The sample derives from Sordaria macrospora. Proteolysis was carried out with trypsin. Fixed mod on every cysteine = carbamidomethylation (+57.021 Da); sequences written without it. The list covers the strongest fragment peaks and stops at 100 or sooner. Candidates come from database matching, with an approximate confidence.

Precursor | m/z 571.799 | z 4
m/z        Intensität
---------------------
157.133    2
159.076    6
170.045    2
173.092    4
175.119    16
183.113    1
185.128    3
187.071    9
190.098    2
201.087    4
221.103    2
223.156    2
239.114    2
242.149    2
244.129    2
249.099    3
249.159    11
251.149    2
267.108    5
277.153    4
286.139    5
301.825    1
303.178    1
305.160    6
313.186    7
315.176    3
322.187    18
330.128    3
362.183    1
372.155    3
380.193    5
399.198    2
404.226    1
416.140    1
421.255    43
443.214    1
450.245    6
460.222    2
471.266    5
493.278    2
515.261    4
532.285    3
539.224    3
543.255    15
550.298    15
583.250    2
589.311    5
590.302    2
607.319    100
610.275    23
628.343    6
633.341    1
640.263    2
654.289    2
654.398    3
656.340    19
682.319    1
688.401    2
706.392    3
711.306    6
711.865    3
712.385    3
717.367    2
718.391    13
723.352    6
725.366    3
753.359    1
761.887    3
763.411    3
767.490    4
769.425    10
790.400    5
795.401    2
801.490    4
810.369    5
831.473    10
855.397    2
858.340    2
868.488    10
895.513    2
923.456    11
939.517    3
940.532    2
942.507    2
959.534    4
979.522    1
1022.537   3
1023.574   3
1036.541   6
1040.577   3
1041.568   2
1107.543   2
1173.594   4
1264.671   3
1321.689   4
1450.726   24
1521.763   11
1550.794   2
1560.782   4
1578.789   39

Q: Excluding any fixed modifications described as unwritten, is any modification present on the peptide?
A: No modification to report.

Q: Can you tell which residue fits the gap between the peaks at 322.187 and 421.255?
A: For a gap of 99.068, the match is valine (V), with residue mass 99.068.

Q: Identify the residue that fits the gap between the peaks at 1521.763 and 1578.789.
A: The separation is 57.026, consistent with glycine (G) at residue mass 57.021.

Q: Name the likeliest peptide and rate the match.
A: YIEHILVATHSGEAGVGEVFR, secure, 99%

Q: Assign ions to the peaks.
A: {"internal GE-CO": 159.08, "internal AT": 173.09, "y1": 175.12, "internal GE": 187.07, "internal EA": 201.09, "internal TH-H2O": 221.10, "internal HI-CO": 223.16, "internal TH": 239.11, "internal EH-H2O": 249.10, "a2": 249.16, "internal HI": 251.15, "internal EH": 267.11, "b2": 277.15, "internal VGE": 286.14, "y2-NH3": 305.16, "y2": 322.19, "internal IEH-H2O": 362.18, "internal IEH": 380.19, "y3-NH3": 404.23, "y3": 421.26, "internal IEHI": 493.28, "a4": 515.26, "y4-H2O": 532.29, "b4": 543.26, "y4": 550.30, "y5": 607.32, "a5": 628.34, "b5": 656.34, "y6": 706.39, "y7": 763.41, "b6": 769.43, "b7": 868.49, "b18-H2O++": 923.46, "b9": 1040.58, "y11": 1107.54, "b11": 1264.67, "b12": 1321.69, "b13": 1450.73, "b14": 1521.76, "a15": 1550.79, "b15-H2O": 1560.78, "b15": 1578.79}
Probably co-isolated: LAQIM[Oxidation]PSLVR, charge 2, m/z 572.33; its peaks: b2 185.13, b3 313.19, y6 718.39, y7 831.47, y8 959.53